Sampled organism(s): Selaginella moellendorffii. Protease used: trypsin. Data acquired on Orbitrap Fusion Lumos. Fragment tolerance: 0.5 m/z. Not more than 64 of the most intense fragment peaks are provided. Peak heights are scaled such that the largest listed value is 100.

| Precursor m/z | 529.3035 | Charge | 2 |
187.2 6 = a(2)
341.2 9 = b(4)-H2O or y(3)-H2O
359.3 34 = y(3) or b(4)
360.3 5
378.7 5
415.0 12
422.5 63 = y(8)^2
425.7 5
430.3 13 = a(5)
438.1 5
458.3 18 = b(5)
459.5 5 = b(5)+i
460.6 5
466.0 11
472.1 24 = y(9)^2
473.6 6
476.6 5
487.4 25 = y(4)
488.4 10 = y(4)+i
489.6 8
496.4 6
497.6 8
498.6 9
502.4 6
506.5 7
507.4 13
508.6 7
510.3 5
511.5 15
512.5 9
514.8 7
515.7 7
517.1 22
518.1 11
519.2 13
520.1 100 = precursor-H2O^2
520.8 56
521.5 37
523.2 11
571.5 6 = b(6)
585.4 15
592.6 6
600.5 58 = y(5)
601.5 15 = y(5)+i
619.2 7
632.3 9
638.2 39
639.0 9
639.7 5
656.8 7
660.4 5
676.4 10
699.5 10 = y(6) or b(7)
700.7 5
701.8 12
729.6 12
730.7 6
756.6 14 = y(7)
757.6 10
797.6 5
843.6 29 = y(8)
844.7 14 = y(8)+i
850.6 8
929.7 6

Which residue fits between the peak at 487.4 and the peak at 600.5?
The gap amounts to 113.1; the matching residue is leucine or isoleucine (L/I) at residue mass 113.1.

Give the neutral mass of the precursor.
Mass (neutral) 1056.592 Da, computed as (m/z − 1.00728) × 2.

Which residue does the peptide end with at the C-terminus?
Arginine [R].

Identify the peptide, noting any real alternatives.
DVSGVIKPSR
Reliability: 99%
Not ruled out: none

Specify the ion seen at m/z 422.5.
The signal at m/z 422.5 corresponds to y(8)^2, namely the last 8 residues (SGVIKPSR), charge 2+.